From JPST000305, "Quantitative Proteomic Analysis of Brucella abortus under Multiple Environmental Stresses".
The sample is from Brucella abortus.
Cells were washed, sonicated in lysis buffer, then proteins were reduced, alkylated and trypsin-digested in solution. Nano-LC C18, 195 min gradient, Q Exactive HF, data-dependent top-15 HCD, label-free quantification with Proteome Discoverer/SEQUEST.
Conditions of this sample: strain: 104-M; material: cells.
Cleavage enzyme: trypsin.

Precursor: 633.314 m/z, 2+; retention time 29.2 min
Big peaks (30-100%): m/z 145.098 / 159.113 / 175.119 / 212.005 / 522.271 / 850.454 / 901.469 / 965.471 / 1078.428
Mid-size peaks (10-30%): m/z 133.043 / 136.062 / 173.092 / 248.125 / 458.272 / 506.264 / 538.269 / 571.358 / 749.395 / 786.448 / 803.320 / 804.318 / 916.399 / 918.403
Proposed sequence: TAQDTNLSLM(+15.99)R (confidence 0.99)
Chemical formula: C50H88N16O20S
Theoretical neutral mass: 1264.6082 Da
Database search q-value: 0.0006
Protein match: Uncharacterized protein (BruAb1_1666, Q57BJ9)
Residues: 417-427
Organism: Brucella abortus
Residues the ladder does not order: T1-A2, N6-L7, S8-M10
Explained peaks: 145.098 a2; 965.471 y8; 175.119 y1; 901.469 y8-CH4SO; 522.271 y4; 850.454 y7; 458.272 y4-CH4SO; 571.358 y5-CH4SO; 749.395 y6; 173.092 b2; 786.448 y7-CH4SO; 538.269 y9-H2O++